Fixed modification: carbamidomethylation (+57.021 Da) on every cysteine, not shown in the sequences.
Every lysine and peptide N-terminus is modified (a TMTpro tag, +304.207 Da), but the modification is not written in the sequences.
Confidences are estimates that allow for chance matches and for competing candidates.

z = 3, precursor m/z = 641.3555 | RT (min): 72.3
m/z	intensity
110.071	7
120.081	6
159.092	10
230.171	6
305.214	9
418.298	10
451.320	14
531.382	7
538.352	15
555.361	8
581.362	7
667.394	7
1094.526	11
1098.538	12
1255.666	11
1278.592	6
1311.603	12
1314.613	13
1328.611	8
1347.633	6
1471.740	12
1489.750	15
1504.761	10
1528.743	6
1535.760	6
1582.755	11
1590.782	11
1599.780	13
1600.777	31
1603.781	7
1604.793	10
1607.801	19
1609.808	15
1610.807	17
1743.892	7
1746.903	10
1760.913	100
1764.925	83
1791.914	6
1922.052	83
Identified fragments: 451.320 y1, 667.394 y3, 1278.592 y9, 1504.761 y11, 418.298 b1, 531.382 b2, 1255.666 b9, 1471.740 b11, 1922.052 precursor, 305.214 cleaved tag
Plausible peptides: {"ILIANTGMDTDK and a sodium ion in place of a proton (+21.982 Da), position not fixed by the fragments": 0.40}
Neutral mass: 1921.045 Da

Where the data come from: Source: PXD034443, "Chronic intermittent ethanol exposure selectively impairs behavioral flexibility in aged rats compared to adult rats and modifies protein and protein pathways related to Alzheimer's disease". organism=Rattus norvegicus. Sample details: material: hippocampus; time: aged (70 weeks old at start); tmt mix: ethanol gavage and water gavage rats; fraction: 10. Digestion protease: trypsin. Source instrument: Q Exactive HF.